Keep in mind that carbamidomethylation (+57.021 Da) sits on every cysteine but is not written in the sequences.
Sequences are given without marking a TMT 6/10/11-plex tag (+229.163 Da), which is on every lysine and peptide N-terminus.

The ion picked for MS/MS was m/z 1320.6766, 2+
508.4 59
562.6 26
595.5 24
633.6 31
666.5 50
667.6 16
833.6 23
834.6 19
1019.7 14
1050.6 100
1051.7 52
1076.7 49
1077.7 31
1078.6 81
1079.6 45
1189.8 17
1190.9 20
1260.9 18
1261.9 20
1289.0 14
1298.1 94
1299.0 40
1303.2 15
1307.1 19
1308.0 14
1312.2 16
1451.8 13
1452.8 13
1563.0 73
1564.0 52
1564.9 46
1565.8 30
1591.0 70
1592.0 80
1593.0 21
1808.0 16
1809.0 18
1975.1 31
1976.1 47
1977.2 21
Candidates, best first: {"YDSAPATDGS(fo)GTALGWTVAWK": "outside chance, 30%", "YDSAPAT(fo)DGSGTALGWTVAWK": "outside chance, 30%", "YDSAPATDGSGT(fo)ALGWTVAWK": "outside chance, 25%", "another sequence or form": "outside chance, 15%"}
The site of the modification is ambiguous.
Protein match: Streptavidin (P22629)
Organism: Streptomyces avidinii
Precursor neutral mass: 2639.339 Da
Annotated peaks, assuming the first: b2 at 508.4, y2 at 562.6, b3 at 595.5, y3 at 633.6, b4 at 666.5, b4 isotope at 667.6, y5 at 833.6, b6 at 834.6, y6 at 1019.7, b8 at 1050.6, b8 isotope at 1051.7, y7 at 1076.7, y7 isotope at 1077.7, y8 at 1189.8, y9 at 1260.9, b13 at 1451.8, b13 isotope at 1452.8, y13 at 1591.0, y13 isotope at 1592.0, b16 at 1808.0, b16 isotope at 1809.0, y17 at 1975.1, y17 isotope at 1976.1

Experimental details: The sample is from Mus musculus. The study asks whether T cell inhibitory receptors (CTLA-4, LAG3, TIM3) reside in distinct intracellular vesicle populations. APEX2 proximity labelling of the vesicular lumen was performed in primary mouse CD8+ cytotoxic T cells expressing APEX2/GFP-tagged receptors, with biotinylated proteins enriched and quantified by TMT 6-plex against negative controls. enzyme=trypsin. Mass spectrometer: Orbitrap Fusion. Fragmentation method: CID. The fragment scans are low resolution (about ±0.5 m/z).